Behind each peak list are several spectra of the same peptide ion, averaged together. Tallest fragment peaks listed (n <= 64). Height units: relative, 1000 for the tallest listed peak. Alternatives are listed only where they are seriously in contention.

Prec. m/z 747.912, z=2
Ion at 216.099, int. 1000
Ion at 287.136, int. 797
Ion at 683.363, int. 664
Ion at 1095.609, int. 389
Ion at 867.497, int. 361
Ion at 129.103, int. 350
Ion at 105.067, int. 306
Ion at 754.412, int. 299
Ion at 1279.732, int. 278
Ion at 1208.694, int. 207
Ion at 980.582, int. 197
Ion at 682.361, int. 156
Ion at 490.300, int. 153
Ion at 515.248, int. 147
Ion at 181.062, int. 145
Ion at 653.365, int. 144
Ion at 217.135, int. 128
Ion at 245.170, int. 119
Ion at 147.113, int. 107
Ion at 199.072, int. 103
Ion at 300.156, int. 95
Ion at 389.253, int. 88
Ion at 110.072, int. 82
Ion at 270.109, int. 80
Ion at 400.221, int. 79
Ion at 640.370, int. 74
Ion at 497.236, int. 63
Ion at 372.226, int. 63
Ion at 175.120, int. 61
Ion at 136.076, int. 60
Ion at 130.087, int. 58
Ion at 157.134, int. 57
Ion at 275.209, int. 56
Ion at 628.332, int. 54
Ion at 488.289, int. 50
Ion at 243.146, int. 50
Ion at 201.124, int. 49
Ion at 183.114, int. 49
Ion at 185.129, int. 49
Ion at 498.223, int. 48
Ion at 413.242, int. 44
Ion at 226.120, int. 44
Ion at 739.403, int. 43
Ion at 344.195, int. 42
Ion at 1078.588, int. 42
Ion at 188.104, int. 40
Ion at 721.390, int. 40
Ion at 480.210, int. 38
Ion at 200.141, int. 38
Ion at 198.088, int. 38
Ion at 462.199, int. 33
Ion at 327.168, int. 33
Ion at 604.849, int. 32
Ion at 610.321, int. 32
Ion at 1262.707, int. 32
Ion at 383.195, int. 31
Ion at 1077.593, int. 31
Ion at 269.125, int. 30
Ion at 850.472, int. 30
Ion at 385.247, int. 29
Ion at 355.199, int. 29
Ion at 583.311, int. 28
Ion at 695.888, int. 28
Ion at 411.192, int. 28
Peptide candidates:
  SQALDILTYTNKK (99%)
Residues whose order the peaks leave open: S1-Q2
Interpreted peaks:
Ion at 216.099, int. 1000 = b2
Ion at 287.136, int. 797 = b3
Ion at 683.363, int. 664 = n/a
Ion at 1095.609, int. 389 = y9
Ion at 867.497, int. 361 = y7
Ion at 129.103, int. 350 = y1-H2O
Ion at 105.067, int. 306 = n/a
Ion at 754.412, int. 299 = y6
Ion at 1279.732, int. 278 = y11
Ion at 1208.694, int. 207 = y10
Ion at 980.582, int. 197 = y8
Ion at 682.361, int. 156 = n/a
Ion at 490.300, int. 153 = y4
Ion at 515.248, int. 147 = b5
Ion at 181.062, int. 145 = n/a
Ion at 653.365, int. 144 = y5
Ion at 217.135, int. 128 = n/a
Ion at 245.170, int. 119 = n/a
Ion at 147.113, int. 107 = y1
Ion at 199.072, int. 103 = b2-NH3
Ion at 300.156, int. 95 = int ALD
Ion at 389.253, int. 88 = y3
Ion at 110.072, int. 82 = n/a
Ion at 270.109, int. 80 = b3-NH3
Ion at 400.221, int. 79 = b4
Ion at 640.370, int. 74 = y11 2+
Ion at 497.236, int. 63 = b5-H2O
Ion at 372.226, int. 63 = y3-NH3
Ion at 175.120, int. 61 = n/a
Ion at 136.076, int. 60 = immonium Y
Ion at 130.087, int. 58 = y1-NH3
Ion at 157.134, int. 57 = int AL-CO
Ion at 275.209, int. 56 = y2
Ion at 628.332, int. 54 = b6
Ion at 488.289, int. 50 = n/a
Ion at 243.146, int. 50 = int NK
Ion at 201.124, int. 49 = n/a
Ion at 183.114, int. 49 = n/a
Ion at 185.129, int. 49 = int AL
Ion at 498.223, int. 48 = b5-NH3
Ion at 413.242, int. 44 = int ALDI
Ion at 226.120, int. 44 = n/a
Ion at 739.403, int. 43 = p-NH3 2+
Ion at 344.195, int. 42 = int TNK
Ion at 1078.588, int. 42 = y9-NH3
Ion at 188.104, int. 40 = a2
Ion at 721.390, int. 40 = n/a
Ion at 480.210, int. 38 = int TYTN
Ion at 200.141, int. 38 = n/a
Ion at 198.088, int. 38 = b2-H2O
Ion at 462.199, int. 33 = n/a
Ion at 327.168, int. 33 = n/a
Ion at 604.849, int. 32 = y10 2+
Ion at 610.321, int. 32 = b6-H2O
Ion at 1262.707, int. 32 = y11-NH3
Ion at 383.195, int. 31 = b4-NH3
Ion at 1077.593, int. 31 = y9-H2O
Ion at 269.125, int. 30 = b3-H2O
Ion at 850.472, int. 30 = y7-NH3
Ion at 385.247, int. 29 = n/a
Ion at 355.199, int. 29 = n/a
Ion at 583.311, int. 28 = n/a
Ion at 695.888, int. 28 = y12-NH3 2+
Ion at 411.192, int. 28 = n/a

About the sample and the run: The sample derives from Escherichia coli. The experiment used HCD for fragmentation.